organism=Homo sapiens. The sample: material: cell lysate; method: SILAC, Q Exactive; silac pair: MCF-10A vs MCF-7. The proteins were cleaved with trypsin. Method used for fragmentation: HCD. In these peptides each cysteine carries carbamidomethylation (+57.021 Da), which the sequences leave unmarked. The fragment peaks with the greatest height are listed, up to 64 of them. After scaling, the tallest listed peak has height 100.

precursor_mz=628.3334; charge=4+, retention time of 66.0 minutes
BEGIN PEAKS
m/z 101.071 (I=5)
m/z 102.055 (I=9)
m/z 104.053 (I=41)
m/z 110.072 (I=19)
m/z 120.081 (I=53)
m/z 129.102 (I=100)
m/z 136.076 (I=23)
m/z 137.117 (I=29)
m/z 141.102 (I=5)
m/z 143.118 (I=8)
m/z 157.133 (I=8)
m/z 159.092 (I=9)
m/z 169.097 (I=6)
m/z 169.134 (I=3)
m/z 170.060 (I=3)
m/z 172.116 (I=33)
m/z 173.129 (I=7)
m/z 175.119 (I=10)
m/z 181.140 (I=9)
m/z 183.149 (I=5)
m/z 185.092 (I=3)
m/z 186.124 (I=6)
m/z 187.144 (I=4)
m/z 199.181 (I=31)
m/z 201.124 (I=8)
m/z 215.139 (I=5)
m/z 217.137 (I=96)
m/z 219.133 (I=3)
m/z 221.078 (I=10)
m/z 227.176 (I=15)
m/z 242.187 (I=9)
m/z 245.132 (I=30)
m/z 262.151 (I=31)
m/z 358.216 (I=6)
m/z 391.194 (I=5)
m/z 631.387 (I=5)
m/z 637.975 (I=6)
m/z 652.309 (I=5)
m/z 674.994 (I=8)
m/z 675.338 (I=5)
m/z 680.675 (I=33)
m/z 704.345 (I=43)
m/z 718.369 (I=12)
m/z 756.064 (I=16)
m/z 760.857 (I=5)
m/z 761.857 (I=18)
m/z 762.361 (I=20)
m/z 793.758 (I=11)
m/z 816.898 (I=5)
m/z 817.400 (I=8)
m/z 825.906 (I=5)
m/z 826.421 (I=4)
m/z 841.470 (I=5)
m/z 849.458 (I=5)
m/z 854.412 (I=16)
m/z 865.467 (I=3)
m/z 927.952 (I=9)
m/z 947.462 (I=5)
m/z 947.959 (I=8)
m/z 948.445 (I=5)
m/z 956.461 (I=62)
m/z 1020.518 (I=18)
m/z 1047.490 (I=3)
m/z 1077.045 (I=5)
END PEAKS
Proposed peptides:
  MLLLKGFGKDGFRFFTNFESR, probability 0.99
Modifications: none
Theoretical neutral mass: 2509.2940 Da
Error: +4.2 ppm
Matched intensity: 65%
Protein: Pyridoxine-5'-phosphate oxidase (PNPO, Q9NVS9)
Taxon: Homo sapiens
Stretches of unproven order: G11-R13, F14-T16, N17-F18
Peak identities:
- 102.055: E immonium
- 104.053: M immonium
- 120.081: F immonium
- 175.119: y1
- 186.124: int. KG
- 199.181: int. LL-28
- 217.137: a2
- 227.176: int. LL
- 242.187: int. LK
- 245.132: b2
- 262.151: y2
- 358.216: b3
- 391.194: y3
- 637.975: y16(3+)
- 652.309: y5
- 680.675: y17(3+)
- 704.345: y11(2+)
- 718.369: y18(3+)
- 756.064: y19(3+)
- 761.857: y12(2+)
- 762.361: y12(2+)+i
- 793.758: y20(3+)
- 816.898: y13-18(2+)
- 817.400: y13-18(2+)+i
- 825.906: y13(2+)
- 854.412: y14(2+)
- 927.952: y15(2+)
- 947.462: y16-18(2+)
- 947.959: y16-18(2+)+i
- 956.461: y16(2+)
- 1020.518: y17(2+)
- 1047.490: y8
- 1077.045: y18(2+)